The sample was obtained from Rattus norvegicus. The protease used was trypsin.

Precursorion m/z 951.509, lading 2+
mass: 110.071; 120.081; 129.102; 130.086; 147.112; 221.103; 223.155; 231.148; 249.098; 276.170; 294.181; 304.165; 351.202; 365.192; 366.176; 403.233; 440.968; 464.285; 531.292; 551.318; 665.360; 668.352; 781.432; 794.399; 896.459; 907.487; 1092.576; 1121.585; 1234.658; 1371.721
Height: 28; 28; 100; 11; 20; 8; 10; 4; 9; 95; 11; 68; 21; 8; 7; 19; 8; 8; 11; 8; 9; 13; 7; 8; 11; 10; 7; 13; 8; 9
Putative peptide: [Carbamidomethyl]-VFVQHIDVLENSLGFK
Match confidence: 0.75
Peak assignments: 110.071 is imm H; 120.081 is imm F; 129.102 is a1; 130.086 is y1-NH3; 147.112 is y1; 276.170 is a2; 294.181 is y2; 304.165 is b2; 351.202 is y3; 365.192 is int VQH; 366.176 is int HID; 403.233 is b3; 464.285 is y4; 531.292 is b4; 551.318 is y5; 665.360 is y6; 668.352 is b5; 781.432 is b6; 794.399 is y7; 896.459 is b7; 907.487 is y8; 1121.585 is y10; 1234.658 is y11; 1371.721 is y12